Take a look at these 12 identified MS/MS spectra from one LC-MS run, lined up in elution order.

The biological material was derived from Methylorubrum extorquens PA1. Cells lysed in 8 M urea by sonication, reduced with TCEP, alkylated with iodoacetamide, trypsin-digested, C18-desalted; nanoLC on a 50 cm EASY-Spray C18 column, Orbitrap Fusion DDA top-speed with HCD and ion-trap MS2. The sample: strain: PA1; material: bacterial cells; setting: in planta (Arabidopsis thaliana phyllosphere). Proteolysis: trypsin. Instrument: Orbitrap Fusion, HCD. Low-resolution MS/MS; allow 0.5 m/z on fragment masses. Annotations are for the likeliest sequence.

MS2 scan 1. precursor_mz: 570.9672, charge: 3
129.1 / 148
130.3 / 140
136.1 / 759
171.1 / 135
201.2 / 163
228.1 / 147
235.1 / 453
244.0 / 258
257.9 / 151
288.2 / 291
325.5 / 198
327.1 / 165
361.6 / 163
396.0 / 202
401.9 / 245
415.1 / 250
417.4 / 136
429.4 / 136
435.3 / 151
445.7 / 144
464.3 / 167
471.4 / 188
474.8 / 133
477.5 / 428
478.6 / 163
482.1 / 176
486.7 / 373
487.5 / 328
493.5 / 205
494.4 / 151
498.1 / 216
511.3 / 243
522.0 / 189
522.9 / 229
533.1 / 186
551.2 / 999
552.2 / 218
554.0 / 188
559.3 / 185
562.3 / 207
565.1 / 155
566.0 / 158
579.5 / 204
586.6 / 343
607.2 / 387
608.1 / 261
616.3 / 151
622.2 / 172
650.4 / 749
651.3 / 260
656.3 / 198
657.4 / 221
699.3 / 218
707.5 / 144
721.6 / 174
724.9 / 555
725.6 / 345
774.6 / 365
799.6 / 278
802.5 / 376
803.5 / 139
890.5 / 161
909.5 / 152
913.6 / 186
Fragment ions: y5 551.2, y6 +V 650.4, y7 +A 721.6, y9 +ST 909.5, y15^2 724.9, y16^2 +V 774.6, b8 802.5, b8^2 401.9, y1-18 129.1, b10-18^2 486.7, a2 235.1, precursor-18^3 565.1, immonium Y 136.1, y5+i 552.2, y6+i 651.3, b8+i 803.5
Peptide candidates: {"YVGRPASASTAVGLM(+15.99)SK": 0.98}

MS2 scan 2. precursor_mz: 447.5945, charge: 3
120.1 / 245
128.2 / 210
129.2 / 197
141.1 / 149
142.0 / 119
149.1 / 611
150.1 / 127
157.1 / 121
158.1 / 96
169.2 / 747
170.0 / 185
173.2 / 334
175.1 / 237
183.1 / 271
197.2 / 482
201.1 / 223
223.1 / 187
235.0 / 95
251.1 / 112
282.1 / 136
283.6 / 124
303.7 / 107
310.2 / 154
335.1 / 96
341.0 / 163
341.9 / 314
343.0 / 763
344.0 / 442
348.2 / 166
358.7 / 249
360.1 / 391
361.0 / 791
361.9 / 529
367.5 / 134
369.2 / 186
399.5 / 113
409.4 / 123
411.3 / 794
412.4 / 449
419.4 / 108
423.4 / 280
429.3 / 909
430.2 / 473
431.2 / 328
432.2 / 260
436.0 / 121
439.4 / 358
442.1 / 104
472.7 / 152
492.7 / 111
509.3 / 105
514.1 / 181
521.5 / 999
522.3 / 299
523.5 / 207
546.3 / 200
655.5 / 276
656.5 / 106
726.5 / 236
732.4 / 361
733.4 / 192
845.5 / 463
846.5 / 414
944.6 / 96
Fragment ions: y1 +R 175.1, y4 +DKQ 546.3, y5 +W 732.4, y6 +L 845.5, y6^2 423.4, y7 +V 944.6, y7^2 472.7, y8^2 +P 521.5, y8^3 348.2, b2 +VT 201.1, y1-18 157.1, b2-18 183.1, b3-18 282.1, a2 173.2, y5+i 733.4
Peptide candidates: {"VTVPVLWDKQR": 0.99}

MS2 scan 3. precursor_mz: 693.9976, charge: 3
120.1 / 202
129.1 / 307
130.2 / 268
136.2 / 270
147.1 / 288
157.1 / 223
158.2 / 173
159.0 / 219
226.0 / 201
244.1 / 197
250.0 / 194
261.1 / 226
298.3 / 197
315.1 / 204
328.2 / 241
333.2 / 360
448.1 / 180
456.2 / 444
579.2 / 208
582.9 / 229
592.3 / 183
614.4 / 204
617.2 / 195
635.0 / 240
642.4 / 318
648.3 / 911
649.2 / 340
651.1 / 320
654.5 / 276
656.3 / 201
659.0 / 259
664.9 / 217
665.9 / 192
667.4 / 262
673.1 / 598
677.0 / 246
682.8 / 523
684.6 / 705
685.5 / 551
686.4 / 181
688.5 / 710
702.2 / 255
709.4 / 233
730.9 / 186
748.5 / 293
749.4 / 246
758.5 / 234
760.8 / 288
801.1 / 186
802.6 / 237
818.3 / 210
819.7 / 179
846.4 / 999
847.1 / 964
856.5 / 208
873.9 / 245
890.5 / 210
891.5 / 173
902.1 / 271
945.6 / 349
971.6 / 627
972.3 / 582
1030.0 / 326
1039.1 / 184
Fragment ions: y1 +K 147.1, y2 +W 333.2, y3 +D 448.1, y7 748.5, y9 +AA 890.5, y13^2 682.8, y16^2 +PDD 846.4, b2 +YP 261.1, b13^2 702.2, y1-18 129.1, y2-18 315.1, immonium F 120.1, immonium Y 136.2, immonium W 159.0
Peptide candidates: {"YPQPDDKAFQAAAASADWK": 0.99}

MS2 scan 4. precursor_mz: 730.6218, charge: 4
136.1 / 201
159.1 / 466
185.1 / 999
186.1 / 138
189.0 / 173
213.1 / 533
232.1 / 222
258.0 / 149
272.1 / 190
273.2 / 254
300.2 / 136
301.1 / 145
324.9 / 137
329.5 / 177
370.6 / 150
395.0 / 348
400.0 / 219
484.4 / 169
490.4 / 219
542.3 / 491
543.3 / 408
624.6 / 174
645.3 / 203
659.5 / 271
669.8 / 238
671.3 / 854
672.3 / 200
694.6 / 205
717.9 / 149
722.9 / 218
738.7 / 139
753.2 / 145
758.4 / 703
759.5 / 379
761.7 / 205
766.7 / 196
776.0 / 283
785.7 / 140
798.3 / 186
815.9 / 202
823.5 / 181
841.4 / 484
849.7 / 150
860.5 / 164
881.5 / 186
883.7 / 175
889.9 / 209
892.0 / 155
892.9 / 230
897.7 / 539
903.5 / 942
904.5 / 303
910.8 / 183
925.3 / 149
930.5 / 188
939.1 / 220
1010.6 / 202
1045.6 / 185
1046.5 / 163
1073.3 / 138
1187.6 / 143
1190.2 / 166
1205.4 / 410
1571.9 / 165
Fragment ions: y2 +GR 232.1, y3 +Y 395.0, y4 +F 542.3, y5 +E 671.3, y6 +S 758.4, y8 +AT 930.5, y14^2 785.7, y15^2 +K 849.7, y24^3 903.5, b2 +LV 213.1, b16^2 881.5, a2 185.1, y23^3 or y7-18 841.4, y19-18^2 or y9 1045.6, immonium Y 136.1, immonium W 159.1, y5+i 672.3, y6+i 759.5
Peptide candidates: {"LVWLDNAATTHKPQSVIDATSEFYGR": 0.99}

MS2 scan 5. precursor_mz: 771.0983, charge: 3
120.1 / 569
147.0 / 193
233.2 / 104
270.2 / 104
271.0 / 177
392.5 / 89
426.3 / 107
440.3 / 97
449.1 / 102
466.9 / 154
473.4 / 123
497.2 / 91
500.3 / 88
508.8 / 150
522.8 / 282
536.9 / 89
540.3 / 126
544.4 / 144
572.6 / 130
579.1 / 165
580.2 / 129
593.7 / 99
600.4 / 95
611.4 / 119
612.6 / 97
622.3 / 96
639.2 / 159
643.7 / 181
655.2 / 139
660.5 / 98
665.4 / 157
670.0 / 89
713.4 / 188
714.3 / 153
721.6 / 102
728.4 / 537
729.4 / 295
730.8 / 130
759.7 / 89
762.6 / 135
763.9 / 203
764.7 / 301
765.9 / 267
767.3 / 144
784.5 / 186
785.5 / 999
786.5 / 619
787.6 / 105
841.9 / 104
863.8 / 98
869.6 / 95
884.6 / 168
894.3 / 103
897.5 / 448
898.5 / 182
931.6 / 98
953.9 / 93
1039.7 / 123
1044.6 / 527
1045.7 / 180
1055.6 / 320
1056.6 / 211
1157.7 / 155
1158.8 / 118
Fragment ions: y1 +K 147.0, y4 +QVV 473.4, y5 +A 544.4, y7 +PS 728.4, y8 +G 785.5, y9 +V 884.6, y11 +GN 1055.6, y15^2 764.7, b2 +LR 270.2, b7 713.4, b8 +A 784.5, b9 +L 897.5, b10 +F 1044.6, b10^2 522.8, b11 +L 1157.7, b15^2 763.9, immonium F 120.1, y7+i 729.4, y8+i 786.5, b9+i 898.5, b10+i 1045.7, y11+i 1056.6, b11+i 1158.8
Peptide candidates: {"LREAGADALFLVGNVGPSAQVVK": 0.99}

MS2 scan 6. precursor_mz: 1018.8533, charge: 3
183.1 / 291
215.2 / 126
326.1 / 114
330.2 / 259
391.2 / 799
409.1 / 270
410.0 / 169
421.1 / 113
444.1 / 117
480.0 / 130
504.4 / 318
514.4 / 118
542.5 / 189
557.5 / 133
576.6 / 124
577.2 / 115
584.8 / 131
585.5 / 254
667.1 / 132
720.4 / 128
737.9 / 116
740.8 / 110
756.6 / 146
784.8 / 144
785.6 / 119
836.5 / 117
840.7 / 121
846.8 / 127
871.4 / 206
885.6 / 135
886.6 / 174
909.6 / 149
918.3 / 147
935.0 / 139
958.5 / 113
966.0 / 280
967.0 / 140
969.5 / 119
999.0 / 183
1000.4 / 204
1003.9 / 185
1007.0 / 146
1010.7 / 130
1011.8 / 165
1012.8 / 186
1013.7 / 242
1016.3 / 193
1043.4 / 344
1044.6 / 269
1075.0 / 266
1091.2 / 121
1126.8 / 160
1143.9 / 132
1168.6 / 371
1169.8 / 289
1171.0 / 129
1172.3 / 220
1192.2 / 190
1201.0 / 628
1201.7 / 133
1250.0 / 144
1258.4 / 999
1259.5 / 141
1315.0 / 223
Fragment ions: y5 542.5, y9 885.6, y10 +D 1000.4, y12 +PA 1168.6, y15^2 +ELT 756.6, y16^2 +G 784.8, y17^3 +T 557.5, y19^2 +LF 966.0, y21^2 +GV 1043.4, y23^2 +AE 1143.9, y24^2 +G 1172.3, y25^2 +G 1201.0, y26^2 +D 1258.4, y27^2 +L 1315.0, b3 +EPV 326.1, b10 969.5, b4-18 409.1, b19-18^2 935.0, y12+i 1169.8
Peptide candidates: {"EPVTLDGGAEGVLFTGELTPADGQGTPAARK": 0.99}

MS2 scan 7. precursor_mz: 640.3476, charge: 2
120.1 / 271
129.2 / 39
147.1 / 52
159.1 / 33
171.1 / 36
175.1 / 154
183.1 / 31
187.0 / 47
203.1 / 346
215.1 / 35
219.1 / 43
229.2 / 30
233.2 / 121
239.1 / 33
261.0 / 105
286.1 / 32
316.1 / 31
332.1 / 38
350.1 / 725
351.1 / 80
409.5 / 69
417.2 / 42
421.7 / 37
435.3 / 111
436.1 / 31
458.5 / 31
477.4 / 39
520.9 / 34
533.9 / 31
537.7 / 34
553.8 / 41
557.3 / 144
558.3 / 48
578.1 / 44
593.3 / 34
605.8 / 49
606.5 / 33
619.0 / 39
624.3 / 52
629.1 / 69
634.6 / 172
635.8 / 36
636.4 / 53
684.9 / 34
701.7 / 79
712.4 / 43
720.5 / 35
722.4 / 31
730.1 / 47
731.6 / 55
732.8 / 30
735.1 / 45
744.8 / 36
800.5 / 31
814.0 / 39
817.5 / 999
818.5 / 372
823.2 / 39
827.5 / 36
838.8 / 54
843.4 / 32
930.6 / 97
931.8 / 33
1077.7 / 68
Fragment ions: y5 557.3, y6 +Y 720.5, y7 +P 817.5, y8 +L 930.6, y9 +F 1077.7, b2 +MA 203.1, b3 +F 350.1, y7-17 800.5, b3-18 332.1, a4 435.3, a2 or y1 175.1, immonium F 120.1, b3+i 351.1, y5+i 558.3, y7+i 818.5
Peptide candidates: {"MAFLPYPTALR": 0.99}

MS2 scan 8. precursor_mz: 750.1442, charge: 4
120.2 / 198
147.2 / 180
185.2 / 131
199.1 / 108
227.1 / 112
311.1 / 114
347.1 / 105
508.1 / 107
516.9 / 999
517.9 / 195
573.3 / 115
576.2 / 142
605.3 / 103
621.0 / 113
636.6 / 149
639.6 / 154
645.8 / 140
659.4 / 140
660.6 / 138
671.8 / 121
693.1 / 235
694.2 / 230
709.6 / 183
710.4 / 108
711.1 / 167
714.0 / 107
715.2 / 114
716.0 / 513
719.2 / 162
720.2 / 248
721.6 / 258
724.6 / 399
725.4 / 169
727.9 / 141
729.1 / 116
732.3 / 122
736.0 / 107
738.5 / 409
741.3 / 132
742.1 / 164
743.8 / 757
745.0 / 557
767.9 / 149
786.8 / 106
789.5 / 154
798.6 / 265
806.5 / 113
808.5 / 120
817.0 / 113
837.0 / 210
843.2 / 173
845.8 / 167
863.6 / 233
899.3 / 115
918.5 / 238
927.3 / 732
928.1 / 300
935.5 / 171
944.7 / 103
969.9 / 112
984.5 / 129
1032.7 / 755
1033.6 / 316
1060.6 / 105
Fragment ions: y1 +K 147.2, y7 806.5, y8 +E 935.5, y9 +P 1032.7, y9^2 516.9, y18^2 969.9, b9 1060.6, b13^2 724.6, b14^2 +F 798.6, b17^2 +EAG 927.3, b13-18^2 716.0, y7-17 or b14-18^2 789.5, immonium F 120.2, y9+i 1033.6
Peptide candidates: {"TKVYEAIVRGDDTFEAGIPESFNVLVK": 0.90}

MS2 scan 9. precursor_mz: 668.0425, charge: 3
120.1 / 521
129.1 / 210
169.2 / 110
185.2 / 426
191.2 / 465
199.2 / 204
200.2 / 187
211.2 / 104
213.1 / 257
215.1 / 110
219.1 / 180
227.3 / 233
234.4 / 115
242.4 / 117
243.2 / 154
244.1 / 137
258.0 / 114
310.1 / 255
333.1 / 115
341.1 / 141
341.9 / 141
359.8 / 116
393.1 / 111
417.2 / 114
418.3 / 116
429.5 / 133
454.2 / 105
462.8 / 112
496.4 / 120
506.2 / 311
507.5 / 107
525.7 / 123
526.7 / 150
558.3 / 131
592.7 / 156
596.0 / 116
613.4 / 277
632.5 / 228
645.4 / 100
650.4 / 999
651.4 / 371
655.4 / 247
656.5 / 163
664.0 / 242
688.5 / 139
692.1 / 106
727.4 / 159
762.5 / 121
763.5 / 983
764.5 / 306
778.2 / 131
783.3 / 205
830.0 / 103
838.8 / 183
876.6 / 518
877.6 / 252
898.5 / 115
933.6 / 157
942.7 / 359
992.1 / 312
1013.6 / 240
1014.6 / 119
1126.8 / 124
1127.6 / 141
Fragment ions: y2 +YK 310.1, y4 +PV 506.2, y6 +GS 650.4, y7 +I 763.5, y8 +I 876.6, b2 +IV 213.1, b6 655.4, b9 +TAD 942.7, b10 +A 1013.6, b10^2 507.5, b11 +L 1126.8, y1-18 129.1, y6-18 632.5, a2 185.2, y6+i 651.4, y7+i 764.5, y8+i 877.6, b10+i 1014.6
Peptide candidates: {"IVEAIETADALIIGSPVYK": 0.99}

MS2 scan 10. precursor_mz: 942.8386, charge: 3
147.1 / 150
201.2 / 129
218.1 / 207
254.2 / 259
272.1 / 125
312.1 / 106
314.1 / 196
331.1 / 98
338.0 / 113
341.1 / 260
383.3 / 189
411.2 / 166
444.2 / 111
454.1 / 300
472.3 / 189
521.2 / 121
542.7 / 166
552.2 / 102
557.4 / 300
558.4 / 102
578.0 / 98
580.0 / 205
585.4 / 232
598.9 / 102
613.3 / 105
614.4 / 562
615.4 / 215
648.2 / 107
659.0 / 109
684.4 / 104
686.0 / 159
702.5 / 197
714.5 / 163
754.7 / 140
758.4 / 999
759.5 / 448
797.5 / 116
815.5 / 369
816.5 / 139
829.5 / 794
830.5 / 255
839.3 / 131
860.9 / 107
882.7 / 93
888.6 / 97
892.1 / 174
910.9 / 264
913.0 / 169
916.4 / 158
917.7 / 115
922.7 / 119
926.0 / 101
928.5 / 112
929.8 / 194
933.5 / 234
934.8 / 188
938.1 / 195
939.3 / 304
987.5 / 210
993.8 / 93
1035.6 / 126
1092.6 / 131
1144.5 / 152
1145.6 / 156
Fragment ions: y1 +K 147.1, y2 +A 218.1, y5 +PEL 557.4, y6 +G 614.4, y8 +GS 758.4, y9 +A 829.5, y10 +V 928.5, y12 +DT 1144.5, b3 +AEL 314.1, b5 +SA 472.3, b6 +I 585.4, b7 +E 714.5, b8 +T 815.5, y7-17 684.4, y5+i 558.4, y6+i 615.4, y8+i 759.5, b8+i 816.5, y9+i 830.5
Peptide candidates: {"AELSAIETPTLVSVGTLDTVAGSGPELAK": 0.99}

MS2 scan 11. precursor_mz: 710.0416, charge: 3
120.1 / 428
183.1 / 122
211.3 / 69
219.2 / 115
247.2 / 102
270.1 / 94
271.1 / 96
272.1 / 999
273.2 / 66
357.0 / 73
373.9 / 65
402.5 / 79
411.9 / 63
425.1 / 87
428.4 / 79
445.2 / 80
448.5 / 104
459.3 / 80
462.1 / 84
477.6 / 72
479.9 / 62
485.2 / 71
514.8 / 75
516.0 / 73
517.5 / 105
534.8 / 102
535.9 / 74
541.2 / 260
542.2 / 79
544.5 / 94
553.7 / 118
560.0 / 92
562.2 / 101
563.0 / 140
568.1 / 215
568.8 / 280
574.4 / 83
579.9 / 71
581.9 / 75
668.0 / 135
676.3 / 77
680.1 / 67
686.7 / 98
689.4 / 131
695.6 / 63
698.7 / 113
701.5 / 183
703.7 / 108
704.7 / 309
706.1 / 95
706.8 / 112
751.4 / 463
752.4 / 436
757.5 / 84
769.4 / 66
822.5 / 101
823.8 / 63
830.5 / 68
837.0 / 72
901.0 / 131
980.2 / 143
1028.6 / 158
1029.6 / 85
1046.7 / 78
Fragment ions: y2 +PR 272.1, y5 +PGD 541.2, y5^2 271.1, y7 +PL 751.4, y8 +A 822.5, y8^2 411.9, y9^2 +F 485.2, b2 +FV 247.2, b4 +VL 459.3, b5 +D 574.4, b10 1046.7, b13^2 +LFA 689.4, b10-18^2 514.8, a2 219.2, immonium F 120.1, y5+i 542.2
Peptide candidates: {"FVVLDGNDVSLFAPLPGDPR": 0.90}

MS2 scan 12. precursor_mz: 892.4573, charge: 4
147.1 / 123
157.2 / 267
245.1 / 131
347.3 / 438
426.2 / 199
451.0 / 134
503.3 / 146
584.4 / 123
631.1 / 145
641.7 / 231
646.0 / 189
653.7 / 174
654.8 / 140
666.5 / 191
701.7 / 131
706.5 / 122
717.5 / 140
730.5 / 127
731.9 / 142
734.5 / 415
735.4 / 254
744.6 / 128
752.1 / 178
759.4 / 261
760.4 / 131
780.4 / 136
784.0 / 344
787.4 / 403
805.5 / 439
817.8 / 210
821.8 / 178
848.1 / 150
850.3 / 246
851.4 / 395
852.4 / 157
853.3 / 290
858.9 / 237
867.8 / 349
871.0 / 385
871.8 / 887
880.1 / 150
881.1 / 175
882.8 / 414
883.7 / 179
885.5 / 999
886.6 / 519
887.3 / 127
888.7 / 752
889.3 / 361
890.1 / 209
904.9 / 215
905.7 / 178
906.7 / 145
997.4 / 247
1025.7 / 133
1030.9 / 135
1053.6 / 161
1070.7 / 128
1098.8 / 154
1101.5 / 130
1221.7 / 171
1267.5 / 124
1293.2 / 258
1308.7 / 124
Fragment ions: y1 +K 147.1, y3 +TV 347.3, y5 +GV 503.3, y7 +C(+57.02)A 734.5, y8 +A 805.5, b5 426.2, b15^2 631.1, b18^2 +AEL 787.4, b19^2 +C(+57.02) 867.8, y7-17 717.5, y11-18 1070.7, a2 157.2, b13-18 or y34-18^3 1098.8, y7+i 735.4
Peptide candidates: {"ALAVAGLHPATGGSGAELC(+57.02)SGDMLLEALVAC(+57.02)AGVTVK": 0.90}